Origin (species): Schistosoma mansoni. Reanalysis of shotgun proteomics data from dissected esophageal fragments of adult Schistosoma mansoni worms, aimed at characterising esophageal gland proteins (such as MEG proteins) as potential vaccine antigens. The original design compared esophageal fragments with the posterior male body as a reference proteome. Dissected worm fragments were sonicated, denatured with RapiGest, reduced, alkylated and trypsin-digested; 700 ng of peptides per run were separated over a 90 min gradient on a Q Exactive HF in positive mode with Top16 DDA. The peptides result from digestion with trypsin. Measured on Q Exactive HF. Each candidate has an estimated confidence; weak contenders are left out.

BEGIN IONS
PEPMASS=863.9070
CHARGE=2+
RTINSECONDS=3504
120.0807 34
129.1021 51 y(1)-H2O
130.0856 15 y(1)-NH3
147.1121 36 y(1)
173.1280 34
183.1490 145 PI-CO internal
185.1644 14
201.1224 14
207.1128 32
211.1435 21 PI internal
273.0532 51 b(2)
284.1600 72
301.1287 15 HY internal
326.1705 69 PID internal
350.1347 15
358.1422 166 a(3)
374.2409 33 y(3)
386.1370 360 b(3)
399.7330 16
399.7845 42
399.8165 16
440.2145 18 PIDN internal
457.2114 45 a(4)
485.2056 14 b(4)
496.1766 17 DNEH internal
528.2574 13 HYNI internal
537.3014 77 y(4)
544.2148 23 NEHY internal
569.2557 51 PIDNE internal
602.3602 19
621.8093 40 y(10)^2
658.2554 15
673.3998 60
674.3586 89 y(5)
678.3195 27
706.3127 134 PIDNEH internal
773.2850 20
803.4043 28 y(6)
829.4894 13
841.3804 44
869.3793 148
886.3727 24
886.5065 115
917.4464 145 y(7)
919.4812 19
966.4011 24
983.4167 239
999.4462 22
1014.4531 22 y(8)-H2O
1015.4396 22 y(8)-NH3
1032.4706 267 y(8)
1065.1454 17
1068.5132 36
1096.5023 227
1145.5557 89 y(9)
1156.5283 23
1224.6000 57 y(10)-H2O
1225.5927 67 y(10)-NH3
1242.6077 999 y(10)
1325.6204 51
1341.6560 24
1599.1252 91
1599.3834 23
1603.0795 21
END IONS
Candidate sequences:
- C[Pyro-carbamidomethyl]EIVPIDNEHYNIK, moderate, 75%
Observed mass: 1725.799 Da